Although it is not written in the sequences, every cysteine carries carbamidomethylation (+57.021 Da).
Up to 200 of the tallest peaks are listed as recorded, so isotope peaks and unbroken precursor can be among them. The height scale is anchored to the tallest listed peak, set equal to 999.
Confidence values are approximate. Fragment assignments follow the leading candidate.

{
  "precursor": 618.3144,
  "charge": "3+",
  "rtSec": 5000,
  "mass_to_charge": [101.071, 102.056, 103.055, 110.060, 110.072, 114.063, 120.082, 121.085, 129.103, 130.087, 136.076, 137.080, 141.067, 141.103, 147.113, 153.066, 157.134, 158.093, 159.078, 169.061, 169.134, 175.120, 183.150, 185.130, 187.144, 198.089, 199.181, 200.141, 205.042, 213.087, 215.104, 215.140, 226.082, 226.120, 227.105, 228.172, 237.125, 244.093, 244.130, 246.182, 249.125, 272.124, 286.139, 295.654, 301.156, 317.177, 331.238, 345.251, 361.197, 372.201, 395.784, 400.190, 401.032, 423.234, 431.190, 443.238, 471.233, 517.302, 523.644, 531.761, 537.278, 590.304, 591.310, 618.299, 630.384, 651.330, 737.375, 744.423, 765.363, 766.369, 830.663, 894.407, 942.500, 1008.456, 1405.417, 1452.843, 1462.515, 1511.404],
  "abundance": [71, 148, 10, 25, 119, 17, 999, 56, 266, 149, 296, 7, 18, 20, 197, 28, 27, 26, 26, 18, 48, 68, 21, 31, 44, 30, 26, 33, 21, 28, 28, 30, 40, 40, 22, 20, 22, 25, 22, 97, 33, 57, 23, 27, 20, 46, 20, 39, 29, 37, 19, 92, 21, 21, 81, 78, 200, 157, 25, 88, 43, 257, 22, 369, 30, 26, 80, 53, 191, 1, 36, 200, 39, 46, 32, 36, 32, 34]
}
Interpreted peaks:
* 147.11 = y1 +K
* 246.18 = y2 +V
* 345.25 = y3 +V
* 517.30 = y5 +GD
* 630.38 = y6 +I
* 744.42 = y7 +N
* 423.23 = y8++ +T
* 400.19 = b3 +NRE
* 471.23 = b4 +A
* 765.36 = b6 +FF
* 894.41 = b7 +E
* 1008.46 = b8 +N
* 129.10 = y1-H2O
* 130.09 = y1-NH3
* 228.17 = y2-H2O
* 942.50 = y9-NH3
* 372.20 = a3
* 443.24 = a4
* 737.38 = a6
* 215.10 = int(DV)
* 226.08 = int(EN-H2O)
* 244.09 = int(EN)
* 272.12 = int(GDV)
* 286.14 = int(IGD)
* 102.06 = imm E
* 120.08 = imm F
* 121.09 = imm F isotope
* 766.37 = b6 isotope
Best match: NREAFFENTNIGDVVK
Conf.: 99%
Chemical formula: C81H125N23O27
Mass error: +5.3 ppm
Bond coverage: 11 of 15
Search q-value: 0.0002
Observed mass: 1851.921 Da
Residues the ladder does not order: N1-E3, G12-D13

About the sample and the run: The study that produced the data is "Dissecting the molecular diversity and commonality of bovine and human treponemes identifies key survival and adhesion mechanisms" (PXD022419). Sample details: organism: Treponema sp. T19; material: cell pellet. The sample was digested using trypsin. Mass spectrometer used: Q Exactive.